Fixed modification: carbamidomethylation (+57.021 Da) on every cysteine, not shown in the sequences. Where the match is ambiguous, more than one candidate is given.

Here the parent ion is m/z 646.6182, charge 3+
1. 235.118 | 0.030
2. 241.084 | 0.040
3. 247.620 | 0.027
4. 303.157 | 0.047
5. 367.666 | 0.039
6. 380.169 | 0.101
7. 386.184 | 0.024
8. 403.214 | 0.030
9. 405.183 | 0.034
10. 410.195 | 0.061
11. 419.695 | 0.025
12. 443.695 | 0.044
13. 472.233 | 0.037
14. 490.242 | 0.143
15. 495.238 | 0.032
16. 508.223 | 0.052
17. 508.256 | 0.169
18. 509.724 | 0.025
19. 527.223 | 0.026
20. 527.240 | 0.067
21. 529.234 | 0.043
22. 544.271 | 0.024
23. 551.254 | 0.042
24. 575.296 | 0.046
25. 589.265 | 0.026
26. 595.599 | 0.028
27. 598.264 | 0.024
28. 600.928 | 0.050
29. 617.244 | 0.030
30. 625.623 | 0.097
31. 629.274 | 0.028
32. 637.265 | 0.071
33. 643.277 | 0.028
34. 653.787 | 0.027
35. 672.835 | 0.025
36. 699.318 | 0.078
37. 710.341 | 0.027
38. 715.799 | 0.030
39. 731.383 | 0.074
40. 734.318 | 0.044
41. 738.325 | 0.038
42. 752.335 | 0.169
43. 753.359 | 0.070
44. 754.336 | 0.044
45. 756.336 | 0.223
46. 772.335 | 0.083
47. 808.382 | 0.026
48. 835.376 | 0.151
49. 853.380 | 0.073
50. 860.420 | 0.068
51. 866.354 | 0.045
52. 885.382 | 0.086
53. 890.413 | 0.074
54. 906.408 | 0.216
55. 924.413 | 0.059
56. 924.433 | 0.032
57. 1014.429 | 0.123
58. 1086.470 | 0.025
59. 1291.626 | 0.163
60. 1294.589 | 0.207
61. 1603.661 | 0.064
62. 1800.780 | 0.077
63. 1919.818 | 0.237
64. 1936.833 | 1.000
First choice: HPVSSPM[+15.9949]TAEEGTAFHHS
ID confidence: very strong
Precursor error: -2.4 ppm | Explained intensity: 40% | Cleavages seen: 13 of 17 | From protein: Glutamate decarboxylase (Amuc_0372, B2UN99) | Location: 449-466 | Species: Akkermansia muciniphila | Order taken from the database: V3-S5, H16-S18
Ions assigned:
1. 235.118 | 0.030 = b2
2. 241.084 | 0.040 = ?
3. 247.620 | 0.027 = ?
4. 303.157 | 0.047 = b6(2+)
5. 367.666 | 0.039 = b7-H2O(2+)
6. 380.169 | 0.101 = y3
7. 386.184 | 0.024 = ?
8. 403.214 | 0.030 = b4-H2O
9. 405.183 | 0.034 = ?
10. 410.195 | 0.061 = ?
11. 419.695 | 0.025 = ?
12. 443.695 | 0.044 = ?
13. 472.233 | 0.037 = ?
14. 490.242 | 0.143 = b5-H2O
15. 495.238 | 0.032 = ?
16. 508.223 | 0.052 = ?
17. 508.256 | 0.169 = b5
18. 509.724 | 0.025 = ?
19. 527.223 | 0.026 = ?
20. 527.240 | 0.067 = y4
21. 529.234 | 0.043 = ?
22. 544.271 | 0.024 = ?
23. 551.254 | 0.042 = ?
24. 575.296 | 0.046 = ?
25. 589.265 | 0.026 = ?
26. 595.599 | 0.028 = ?
27. 598.264 | 0.024 = y5
28. 600.928 | 0.050 = y17(3+)
29. 617.244 | 0.030 = ?
30. 625.623 | 0.097 = ?
31. 629.274 | 0.028 = ?
32. 637.265 | 0.071 = ?
33. 643.277 | 0.028 = ?
34. 653.787 | 0.027 = ?
35. 672.835 | 0.025 = ?
36. 699.318 | 0.078 = y6
37. 710.341 | 0.027 = ?
38. 715.799 | 0.030 = y13(2+)
39. 731.383 | 0.074 = ?
40. 734.318 | 0.044 = b7-H2O
41. 738.325 | 0.038 = y7-H2O
42. 752.335 | 0.169 = b7
43. 753.359 | 0.070 = ?
44. 754.336 | 0.044 = ?
45. 756.336 | 0.223 = y7
46. 772.335 | 0.083 = ?
47. 808.382 | 0.026 = ?
48. 835.376 | 0.151 = b8-H2O
49. 853.380 | 0.073 = b8
50. 860.420 | 0.068 = b9-CH4SO
51. 866.354 | 0.045 = ?
52. 885.382 | 0.086 = y8
53. 890.413 | 0.074 = ?
54. 906.408 | 0.216 = b9-H2O
55. 924.413 | 0.059 = ?
56. 924.433 | 0.032 = b9
57. 1014.429 | 0.123 = y9
58. 1086.470 | 0.025 = ?
59. 1291.626 | 0.163 = ?
60. 1294.589 | 0.207 = ?
61. 1603.661 | 0.064 = ?
62. 1800.780 | 0.077 = y17
63. 1919.818 | 0.237 = ?
64. 1936.833 | 1.000 = ?

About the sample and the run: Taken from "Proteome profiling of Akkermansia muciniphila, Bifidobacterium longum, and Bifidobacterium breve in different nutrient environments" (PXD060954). Material from Akkermansia muciniphila ATCC BAA-835 was analysed. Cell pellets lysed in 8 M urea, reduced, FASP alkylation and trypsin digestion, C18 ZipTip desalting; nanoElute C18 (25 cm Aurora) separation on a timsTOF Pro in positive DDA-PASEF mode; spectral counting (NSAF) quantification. Recorded for this sample: strain: ATCC BAA-835; treatment: monoculture; medium: BHI base medium; material: cell pellet; time: 24 h. Digest: trypsin. Mass spectrometer: timsTOF Pro.